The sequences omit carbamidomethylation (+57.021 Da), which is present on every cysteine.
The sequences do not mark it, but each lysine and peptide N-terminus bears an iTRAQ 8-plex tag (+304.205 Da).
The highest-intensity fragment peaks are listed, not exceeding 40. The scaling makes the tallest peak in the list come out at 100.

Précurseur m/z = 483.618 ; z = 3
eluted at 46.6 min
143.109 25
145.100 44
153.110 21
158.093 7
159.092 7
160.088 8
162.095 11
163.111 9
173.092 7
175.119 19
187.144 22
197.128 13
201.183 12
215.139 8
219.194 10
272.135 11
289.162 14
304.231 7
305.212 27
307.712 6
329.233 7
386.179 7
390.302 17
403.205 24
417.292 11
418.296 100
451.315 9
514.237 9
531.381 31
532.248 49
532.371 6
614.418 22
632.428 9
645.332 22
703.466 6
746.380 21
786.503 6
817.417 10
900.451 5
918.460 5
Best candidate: ILTATIENNR (99%)
Modifications: only the fixed ones
Chemical formula: C55[13C]7H109N18[15N]O20
Intensity explained: 71%
Cleavages seen: 9 of 9
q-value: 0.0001
Taxon: Homo sapiens
Precursor neutral mass: 1447.832 Da
Fragment annotation: 418.296 is b1 | 532.248 is y4 | 531.381 is b2 | 305.212 is cleaved tag | 403.205 is y3 | 645.332 is y5 | 187.144 is int(LT-CO) | 614.418 is b3-H2O | 746.380 is y6 | 175.119 is y1 | 390.302 is a1 | 289.162 is y2 | 197.128 is int(LT-H2O) | 272.135 is y2-NH3 | 817.417 is y7 | 514.237 is y4-H2O | 632.428 is b3 | 215.139 is int(LT) | 173.092 is int(TA) | 158.093 is y1-NH3 | 386.179 is y3-NH3 | 703.466 is b4 | 786.503 is b5-H2O | 900.451 is y8-H2O | 918.460 is y8

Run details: The biological source of the sample is Homo sapiens. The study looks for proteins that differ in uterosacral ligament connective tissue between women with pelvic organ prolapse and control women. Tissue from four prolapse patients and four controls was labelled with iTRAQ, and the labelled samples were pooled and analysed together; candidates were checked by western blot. Recorded for this sample: material: uterosacral ligament connective tissue. For digestion, trypsin was used. Mass spectrometer: Q Exactive.